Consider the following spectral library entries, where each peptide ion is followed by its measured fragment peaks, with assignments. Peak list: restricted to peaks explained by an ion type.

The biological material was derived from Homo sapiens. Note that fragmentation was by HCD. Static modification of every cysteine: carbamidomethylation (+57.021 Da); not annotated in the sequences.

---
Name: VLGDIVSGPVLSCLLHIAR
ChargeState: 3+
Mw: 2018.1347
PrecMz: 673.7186
m_z: [175.119, 185.165, 213.159, 246.156, 286.140, 341.182, 359.240, 385.208, 496.298, 498.293, 609.375, 639.871, 668.385, 711.896, 722.469, 761.435, 882.495, 903.998, 969.530, 1082.612, 1278.737, 1335.754, 1422.787]
height: [8.58, 94.38, 51.86, 10.91, 57.13, 11.33, 10.77, 50.00, 37.77, 7.82, 9.75, 28.81, 24.91, 46.22, 11.54, 36.40, 11.91, 9.56, 100.00, 54.59, 22.12, 22.55, 44.87]
annotation: ["y1", "a2", "b2", "y2", "internal LGD", "internal VSGP", "y3", "b4", "y4", "b5", "y5", "y11^2", "y12^2", "y13^2", "y6", "y14^2", "y7", "y17^2", "y8", "y9", "y11", "y12", "y13"]
Assignment confidence: 99%

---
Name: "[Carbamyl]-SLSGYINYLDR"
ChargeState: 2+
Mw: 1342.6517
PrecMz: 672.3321
m_z: [131.045, 136.075, 158.092, 173.128, 175.119, 201.123, 226.118, 228.134, 244.129, 250.118, 273.118, 278.112, 290.145, 308.123, 313.150, 331.159, 370.171, 386.202, 388.181, 391.197, 403.229, 551.246, 566.291, 663.307, 680.334, 793.418, 941.431, 956.480, 996.474, 1013.503, 1082.525, 1100.534]
height: [8.14, 25.46, 4.79, 35.72, 48.27, 16.60, 65.48, 7.93, 12.94, 4.84, 5.17, 3.98, 9.03, 12.41, 16.92, 5.05, 48.85, 4.64, 7.40, 15.84, 12.68, 9.47, 23.10, 15.54, 71.83, 78.81, 16.21, 36.77, 3.90, 100.00, 6.14, 93.80]
annotation: ["b1", "imm. Y", "y1-NH3", "internal LS-CO", "y1", "internal LS", "b2-H2O", "internal IN", "b2", "internal NY-CO", "y2-NH3", "internal NY", "y2", "internal SGY", "b3-H2O", "b3", "b4-H2O", "y3-NH3", "b4", "internal YIN", "y3", "b5", "y4", "y5-NH3", "y5", "y6", "b8", "y7", "y8-NH3", "y8", "y9-H2O", "y9"]
Assignment confidence: 99%